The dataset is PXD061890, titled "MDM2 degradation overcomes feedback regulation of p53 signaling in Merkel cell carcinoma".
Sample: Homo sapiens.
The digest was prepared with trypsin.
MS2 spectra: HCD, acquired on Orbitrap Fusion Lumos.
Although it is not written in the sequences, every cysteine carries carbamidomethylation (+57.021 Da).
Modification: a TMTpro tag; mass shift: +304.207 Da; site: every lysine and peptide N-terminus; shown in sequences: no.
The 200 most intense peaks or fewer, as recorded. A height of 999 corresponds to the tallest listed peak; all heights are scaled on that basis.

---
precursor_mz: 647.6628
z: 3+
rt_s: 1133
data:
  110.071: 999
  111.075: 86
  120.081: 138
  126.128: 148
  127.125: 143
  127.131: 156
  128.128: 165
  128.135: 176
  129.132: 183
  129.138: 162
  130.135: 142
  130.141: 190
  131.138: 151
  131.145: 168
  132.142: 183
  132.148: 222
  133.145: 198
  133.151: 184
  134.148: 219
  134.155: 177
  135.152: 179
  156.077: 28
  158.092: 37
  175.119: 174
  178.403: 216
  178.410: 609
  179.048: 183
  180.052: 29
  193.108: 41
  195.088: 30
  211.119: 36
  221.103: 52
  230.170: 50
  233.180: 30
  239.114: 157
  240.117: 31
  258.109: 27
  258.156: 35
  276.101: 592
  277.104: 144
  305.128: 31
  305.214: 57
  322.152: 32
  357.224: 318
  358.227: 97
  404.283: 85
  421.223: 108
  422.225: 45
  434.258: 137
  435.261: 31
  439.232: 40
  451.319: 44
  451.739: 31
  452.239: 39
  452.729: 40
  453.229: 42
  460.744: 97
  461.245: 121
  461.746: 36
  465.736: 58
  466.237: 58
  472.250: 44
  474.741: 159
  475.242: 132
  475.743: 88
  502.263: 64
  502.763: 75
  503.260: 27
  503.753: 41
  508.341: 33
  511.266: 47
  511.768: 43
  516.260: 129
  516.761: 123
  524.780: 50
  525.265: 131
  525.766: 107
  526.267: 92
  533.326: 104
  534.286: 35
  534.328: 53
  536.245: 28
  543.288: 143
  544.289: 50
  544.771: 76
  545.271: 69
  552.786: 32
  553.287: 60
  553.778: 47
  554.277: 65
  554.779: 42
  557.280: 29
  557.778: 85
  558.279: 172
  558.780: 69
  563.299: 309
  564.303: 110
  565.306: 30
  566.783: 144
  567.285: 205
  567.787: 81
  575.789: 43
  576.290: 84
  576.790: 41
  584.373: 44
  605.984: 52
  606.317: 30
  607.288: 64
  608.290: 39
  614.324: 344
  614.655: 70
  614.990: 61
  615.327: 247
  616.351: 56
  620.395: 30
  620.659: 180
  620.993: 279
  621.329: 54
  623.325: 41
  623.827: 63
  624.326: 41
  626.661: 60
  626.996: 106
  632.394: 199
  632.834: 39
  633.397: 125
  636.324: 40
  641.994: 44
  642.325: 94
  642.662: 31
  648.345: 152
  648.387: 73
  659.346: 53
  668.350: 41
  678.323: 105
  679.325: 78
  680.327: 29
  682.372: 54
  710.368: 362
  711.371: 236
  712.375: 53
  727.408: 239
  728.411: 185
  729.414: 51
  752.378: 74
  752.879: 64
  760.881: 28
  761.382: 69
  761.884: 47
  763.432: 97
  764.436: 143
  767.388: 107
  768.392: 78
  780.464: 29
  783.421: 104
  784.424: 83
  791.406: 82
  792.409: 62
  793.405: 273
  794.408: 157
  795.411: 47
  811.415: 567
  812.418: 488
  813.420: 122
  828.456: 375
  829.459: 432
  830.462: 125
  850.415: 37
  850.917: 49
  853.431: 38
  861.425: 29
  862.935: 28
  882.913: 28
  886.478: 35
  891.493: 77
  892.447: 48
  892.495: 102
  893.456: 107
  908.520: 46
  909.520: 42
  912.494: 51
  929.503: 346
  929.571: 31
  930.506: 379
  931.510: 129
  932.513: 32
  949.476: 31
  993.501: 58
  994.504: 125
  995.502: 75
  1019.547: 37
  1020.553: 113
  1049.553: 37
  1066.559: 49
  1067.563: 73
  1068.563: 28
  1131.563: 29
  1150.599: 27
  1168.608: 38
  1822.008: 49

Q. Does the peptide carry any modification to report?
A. Yes. On the peptide: oxidation on M13.

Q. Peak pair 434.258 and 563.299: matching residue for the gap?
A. Peak-to-peak difference 129.041; matches glutamate (E), residue mass 129.043.

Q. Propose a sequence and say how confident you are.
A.
  EEFTHTTLAADVM(+15.99)R, 99%

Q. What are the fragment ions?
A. {"110.071": "immonium H", "111.075": "immonium H M+1", "120.081": "immonium F", "126.128": "tag reporter", "127.125": "tag reporter", "127.131": "tag reporter", "128.128": "tag reporter", "128.135": "tag reporter", "129.132": "tag reporter", "129.138": "tag reporter", "130.135": "tag reporter", "130.141": "tag reporter", "131.138": "tag reporter", "131.145": "tag reporter", "132.142": "tag reporter", "132.148": "tag reporter", "133.145": "tag reporter", "133.151": "tag reporter", "134.148": "tag reporter", "134.155": "tag reporter", "135.152": "tag reporter", "158.092": "y1-NH3", "175.119": "y1", "258.109": "int. AAD", "258.156": "y2-CH4SO", "305.128": "y2-NH3", "305.214": "tag ion", "322.152": "y2", "357.224": "y3-CH4SO", "358.227": "y3-CH4SO M+1", "421.223": "y3", "422.225": "y3 M+1", "434.258": "b1", "435.261": "b1 M+1", "465.736": "b5-H2O++", "466.237": "b5-H2O++ M+1", "472.250": "y4-CH4SO", "474.741": "b5++", "475.242": "b5++ M+1", "475.743": "b5++ M+2", "516.260": "b6-H2O++", "516.761": "b6-H2O++ M+1", "525.265": "b6++", "525.766": "b6++ M+1", "526.267": "b6++ M+2", "536.245": "y4", "543.288": "y5-CH4SO", "544.289": "y5-CH4SO M+1", "563.299": "b2", "564.303": "b2 M+1", "565.306": "b2 M+2", "566.783": "b7-H2O++", "575.789": "b7++", "607.288": "y5", "608.290": "y5 M+1", "614.324": "y6-CH4SO", "615.327": "y6-CH4SO M+1", "623.325": "b8-H2O++", "623.827": "b8-H2O++ M+1", "624.326": "b8-H2O++ M+2", "678.323": "y6", "679.325": "y6 M+1", "680.327": "y6 M+2", "682.372": "a3", "710.368": "b3", "711.371": "b3 M+1", "712.375": "b3 M+2", "727.408": "y7-CH4SO", "728.411": "y7-CH4SO M+1", "729.414": "y7-CH4SO M+2", "760.881": "b11++", "783.421": "a4", "784.424": "a4 M+1", "791.406": "y7", "792.409": "y7 M+1", "793.405": "b4-H2O", "794.408": "b4-H2O M+1", "795.411": "b4-H2O M+2", "811.415": "b4", "812.418": "b4 M+1", "813.420": "b4 M+2", "828.456": "y8-CH4SO", "929.503": "y9-CH4SO", "930.506": "y9-CH4SO M+1", "931.510": "y9-CH4SO M+2", "932.513": "y9-CH4SO M+3", "993.501": "y9", "1066.559": "y10-CH4SO"}

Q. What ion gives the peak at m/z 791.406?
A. m/z 791.406 is y7: the last 7 residues (LAADVMR), charge 1+.

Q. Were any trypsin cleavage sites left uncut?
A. Missed sites: 0.

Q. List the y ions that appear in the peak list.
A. y1, y2, y3, y4, y5, y6, y7 and y9.